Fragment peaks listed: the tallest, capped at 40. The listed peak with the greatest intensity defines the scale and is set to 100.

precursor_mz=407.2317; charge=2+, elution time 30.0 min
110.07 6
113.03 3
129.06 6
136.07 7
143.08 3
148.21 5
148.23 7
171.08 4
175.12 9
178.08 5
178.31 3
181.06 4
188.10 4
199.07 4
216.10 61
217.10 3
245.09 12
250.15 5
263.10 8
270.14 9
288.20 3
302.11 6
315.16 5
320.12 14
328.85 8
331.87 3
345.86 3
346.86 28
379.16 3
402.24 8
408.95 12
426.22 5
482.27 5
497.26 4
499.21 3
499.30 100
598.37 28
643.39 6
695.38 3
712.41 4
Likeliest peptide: TNVPNLR, secure
Mass error: -2.0 ppm; Share of listed intensity explained: 57%
Labelled peaks: 175.12 (y1), 188.10 (a2), 199.07 (b2-NH3), 216.10 (b2), 250.15 (y4 2+), 288.20 (y2), 315.16 (b3), 402.24 (y3), 482.27 (y4-NH3), 499.30 (y4), 598.37 (y5), 695.38 (y6-NH3), 712.41 (y6)

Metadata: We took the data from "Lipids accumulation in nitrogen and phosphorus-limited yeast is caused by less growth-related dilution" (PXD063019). Species in the dataset: Yarrowia lipolytica and Rhodotorula toruloides. Recorded for this sample: strain: IFO0880; material: cells; method: label-free data-dependent acquisition, Orbitrap Fusion Lumos. The digesting enzyme was trypsin. Fragmentation type: HCD.